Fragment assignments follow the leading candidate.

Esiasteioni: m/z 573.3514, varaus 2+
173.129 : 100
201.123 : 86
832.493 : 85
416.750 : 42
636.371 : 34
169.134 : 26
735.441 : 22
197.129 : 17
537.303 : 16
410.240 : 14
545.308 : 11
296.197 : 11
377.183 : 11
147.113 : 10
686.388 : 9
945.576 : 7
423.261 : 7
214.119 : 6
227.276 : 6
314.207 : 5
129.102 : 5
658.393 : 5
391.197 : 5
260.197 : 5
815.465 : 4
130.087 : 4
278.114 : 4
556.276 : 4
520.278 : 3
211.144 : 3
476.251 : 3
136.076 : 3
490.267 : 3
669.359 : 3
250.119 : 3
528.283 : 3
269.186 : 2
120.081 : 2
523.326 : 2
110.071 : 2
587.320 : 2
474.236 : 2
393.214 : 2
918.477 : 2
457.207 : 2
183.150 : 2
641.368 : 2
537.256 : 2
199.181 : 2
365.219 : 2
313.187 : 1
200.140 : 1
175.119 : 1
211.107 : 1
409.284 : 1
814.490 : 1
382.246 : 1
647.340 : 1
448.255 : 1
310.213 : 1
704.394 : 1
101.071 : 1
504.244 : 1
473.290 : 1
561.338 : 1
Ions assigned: 173.129 = a2; 201.123 = b2; 832.493 = y7; 416.750 = y7^2; 636.371 = y5; 169.134 = int PV-28; 735.441 = y6; 197.129 = int PV; 537.303 = y4; 410.240 = int PVVN; 296.197 = b3-18; 377.183 = int VNY; 147.113 = y1; 686.388 = int PVVNYL; 945.576 = y8; 423.261 = y3; 214.119 = int VN; 314.207 = b3; 129.102 = y1-18; 391.197 = int NYL; 260.197 = y2; 815.465 = y7-17; 130.087 = y1-17; 278.114 = int NY; 520.278 = y4-17; 211.144 = int LP; 476.251 = int VVNY; 136.076 = Y immonium; 490.267 = int VNYL; 250.119 = int NY-28; 183.150 = int LP-28; 313.187 = int VVN; 409.284 = int LPVV; 310.213 = int LPV; 473.290 = y8^2
Peptide call: SLLPVVNYLK (0.99)
Calculated monoisotopic mass: 1144.6856 Da; Error: +2.3 ppm; Explained intensity: 89%; Measured neutral mass: 1144.688 Da; Peptide ends: one end was not made by the enzyme

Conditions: Digestion of the proteins employed trypsin. Fragmentation technique: HCD.